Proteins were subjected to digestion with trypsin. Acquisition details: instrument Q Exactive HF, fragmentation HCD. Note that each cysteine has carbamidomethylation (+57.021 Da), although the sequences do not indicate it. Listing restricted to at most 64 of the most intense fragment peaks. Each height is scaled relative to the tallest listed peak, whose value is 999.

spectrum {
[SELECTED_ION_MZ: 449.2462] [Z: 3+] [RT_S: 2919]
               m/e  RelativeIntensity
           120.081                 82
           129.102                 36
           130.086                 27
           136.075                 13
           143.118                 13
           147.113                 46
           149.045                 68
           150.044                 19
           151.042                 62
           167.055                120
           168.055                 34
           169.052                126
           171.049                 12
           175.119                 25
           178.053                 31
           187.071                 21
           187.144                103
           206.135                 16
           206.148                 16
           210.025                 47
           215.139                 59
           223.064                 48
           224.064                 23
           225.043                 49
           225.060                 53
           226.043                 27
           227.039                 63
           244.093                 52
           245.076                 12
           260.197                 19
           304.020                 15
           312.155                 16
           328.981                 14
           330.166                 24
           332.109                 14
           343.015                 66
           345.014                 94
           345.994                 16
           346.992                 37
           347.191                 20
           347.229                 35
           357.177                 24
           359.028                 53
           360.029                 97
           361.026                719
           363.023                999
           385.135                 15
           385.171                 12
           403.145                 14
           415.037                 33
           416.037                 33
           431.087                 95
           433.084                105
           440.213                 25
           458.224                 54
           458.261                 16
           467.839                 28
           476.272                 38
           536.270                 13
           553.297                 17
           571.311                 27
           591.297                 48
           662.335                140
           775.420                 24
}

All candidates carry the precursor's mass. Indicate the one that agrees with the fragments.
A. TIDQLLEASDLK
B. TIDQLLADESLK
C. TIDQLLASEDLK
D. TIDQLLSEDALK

TIDQLLADESLK, listed as B. Ion types: b and y; matched: 8 for A, 11 for B, 9 for C and 8 for D.

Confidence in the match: 0.99
Peak assignments:
129.102 → y1-H2O
130.086 → y1-NH3
147.113 → y1
187.144 → a2
215.139 → b2
260.197 → y2
312.155 → b3-H2O
330.166 → b3
347.229 → y3
440.213 → b4-H2O
458.224 → b4
458.261 → y4-H2O
476.272 → y4
553.297 → b5-H2O
571.311 → b5
591.297 → y5
662.335 → y6
775.420 → y7